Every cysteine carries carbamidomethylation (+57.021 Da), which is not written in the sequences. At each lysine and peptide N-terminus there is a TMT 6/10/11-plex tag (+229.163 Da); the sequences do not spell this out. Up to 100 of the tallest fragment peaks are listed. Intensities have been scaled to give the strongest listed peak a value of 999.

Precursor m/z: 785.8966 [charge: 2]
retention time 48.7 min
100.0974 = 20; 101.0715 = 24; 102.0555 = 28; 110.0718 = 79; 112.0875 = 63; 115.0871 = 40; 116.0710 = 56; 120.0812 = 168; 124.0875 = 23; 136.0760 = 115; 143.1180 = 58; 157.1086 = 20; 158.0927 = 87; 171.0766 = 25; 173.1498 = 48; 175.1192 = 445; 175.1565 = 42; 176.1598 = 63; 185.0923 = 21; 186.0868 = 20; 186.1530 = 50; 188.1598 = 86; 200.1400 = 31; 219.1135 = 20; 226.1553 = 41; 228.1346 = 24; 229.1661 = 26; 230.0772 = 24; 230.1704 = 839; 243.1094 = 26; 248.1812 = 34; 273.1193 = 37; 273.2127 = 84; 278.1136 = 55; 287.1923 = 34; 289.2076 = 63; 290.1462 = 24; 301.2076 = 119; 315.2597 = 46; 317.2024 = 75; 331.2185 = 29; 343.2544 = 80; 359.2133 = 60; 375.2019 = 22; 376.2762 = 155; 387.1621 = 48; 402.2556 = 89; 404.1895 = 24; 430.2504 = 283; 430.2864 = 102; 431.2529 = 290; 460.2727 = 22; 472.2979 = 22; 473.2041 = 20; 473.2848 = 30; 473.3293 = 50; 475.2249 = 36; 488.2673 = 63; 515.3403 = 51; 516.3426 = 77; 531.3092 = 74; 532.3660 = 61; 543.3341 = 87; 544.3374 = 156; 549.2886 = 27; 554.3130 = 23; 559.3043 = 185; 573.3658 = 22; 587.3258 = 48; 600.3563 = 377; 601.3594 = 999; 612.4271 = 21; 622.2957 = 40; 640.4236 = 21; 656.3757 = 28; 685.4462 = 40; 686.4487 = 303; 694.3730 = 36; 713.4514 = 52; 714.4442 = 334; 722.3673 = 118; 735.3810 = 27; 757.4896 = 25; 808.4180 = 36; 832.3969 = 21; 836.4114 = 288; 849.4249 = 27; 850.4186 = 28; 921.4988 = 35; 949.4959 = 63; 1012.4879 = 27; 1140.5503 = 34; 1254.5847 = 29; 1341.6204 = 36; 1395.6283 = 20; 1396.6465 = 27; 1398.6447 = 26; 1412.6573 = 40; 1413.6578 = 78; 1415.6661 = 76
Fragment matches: 175.1192 is y1; 290.1462 is y2; 404.1895 is y3; 475.2249 is y4; 622.2957 is y5; 735.3810 is y6; 849.4249 is y7; 1012.4879 is y8; 1140.5503 is y10; 1254.5847 is y11; 317.2024 is b1; 488.2673 is b3; 559.3043 is b4; 722.3673 is b5; 836.4114 is b6; 949.4959 is b7; 157.1086 is y1-H2O; 158.0927 is y1-NH3; 273.1193 is y2-NH3; 387.1621 is y3-NH3; 832.3969 is y7-NH3; 289.2076 is a1; 460.2727 is a3; 531.3092 is a4; 694.3730 is a5; 808.4180 is a6; 921.4988 is a7; 243.1094 is int(NGA); 375.2019 is int(NIF); 112.0875 is Imm-R-NH3; 120.0812 is Imm-F; 136.0760 is Imm-Y; 230.1704 is cleaved tag
Suggested sequence: SNGAYNIFANDR
Probability correct: 99%
Mods: only the fixed ones; Chemical formula: C65[13C]4H104N19[15N]O22; Error: +3.0 ppm; Matched intensity: 37%; Bonds covered: 11 of 11; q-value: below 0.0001; Source protein: Nidogen-1 (Nid1, P10493); Protein positions: 232-243; Stretches of unproven order: none

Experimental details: The sample was prepared from Mus musculus. Sample details: material: skeletal muscle. Enzymatic digestion was performed using trypsin. Instrument | Q Exactive HF.